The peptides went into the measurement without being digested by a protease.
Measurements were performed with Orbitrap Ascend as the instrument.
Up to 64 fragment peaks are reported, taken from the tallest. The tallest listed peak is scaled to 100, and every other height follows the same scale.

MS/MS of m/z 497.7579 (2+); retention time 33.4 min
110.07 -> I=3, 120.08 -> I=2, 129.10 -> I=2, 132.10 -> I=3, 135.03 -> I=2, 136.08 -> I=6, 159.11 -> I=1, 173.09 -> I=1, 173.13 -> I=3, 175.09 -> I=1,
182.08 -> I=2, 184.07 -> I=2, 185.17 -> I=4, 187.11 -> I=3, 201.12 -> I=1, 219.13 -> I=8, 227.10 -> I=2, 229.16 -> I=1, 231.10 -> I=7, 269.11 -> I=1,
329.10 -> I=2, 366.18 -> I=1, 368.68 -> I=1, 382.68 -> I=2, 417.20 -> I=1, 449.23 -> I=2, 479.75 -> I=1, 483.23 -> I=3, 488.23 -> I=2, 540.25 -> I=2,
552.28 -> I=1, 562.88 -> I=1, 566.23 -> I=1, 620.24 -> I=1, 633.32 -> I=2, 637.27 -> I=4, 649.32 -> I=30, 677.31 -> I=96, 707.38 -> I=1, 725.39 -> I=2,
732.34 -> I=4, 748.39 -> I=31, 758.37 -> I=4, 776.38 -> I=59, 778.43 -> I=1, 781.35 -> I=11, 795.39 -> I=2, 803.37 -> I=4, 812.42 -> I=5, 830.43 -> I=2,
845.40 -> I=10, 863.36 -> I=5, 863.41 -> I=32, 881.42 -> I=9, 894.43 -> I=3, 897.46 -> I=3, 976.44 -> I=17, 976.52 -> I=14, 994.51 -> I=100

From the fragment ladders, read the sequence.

Charge 2+ and m/z 497.7579 put the neutral mass of the precursor at 993.501 Da.

y ions: C-terminus first, starting mass water plus a proton (19.018):
y1 132.10: +113.08 = L/I
y2 219.13: +87.03 = S
y? 897.46: +678.33 = a gap that this step does not resolve
MH+ exceeds the last y ion by 97.05, corresponding to P

b series, read from the N-terminus, beginning at a proton (1.007):
b? 483.23: +482.22 = a gap that this step does not resolve
b? 540.25: +57.02 = G
b? 677.31: +137.06 = H
b? 776.38: +99.07 = V
b? 863.41: +87.03 = S
From the final b ion to the full peptide (MH+, water subtracted): 113.09 = L/I

b 483.23 plus y 897.46 differs from the neutral mass plus two protons by 385.17 = a gap that this step does not resolve

Partial sequence: P[385.17 Da]GHVSL. Leu and Ile weigh the same, so both are written L.

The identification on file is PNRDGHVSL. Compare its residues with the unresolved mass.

NRD accounts for the 385.17 gap (calc. 385.171).
Whole peptide: calculated 993.499 Da, measured 993.501.

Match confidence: 99%
What each peak is:
110.07 immonium H
132.10 y1+
159.11 int(VS-CO)
187.11 int(VS)
201.12 y2-H2O+
219.13 y2+
449.23 y8++
483.23 b4+
540.25 b5+
649.32 a6+
677.31 b6+
748.39 a7+
758.37 b7-H2O+
776.38 b7+
845.40 b8-H2O+
863.41 b8+
897.46 y8+
994.51 precursor+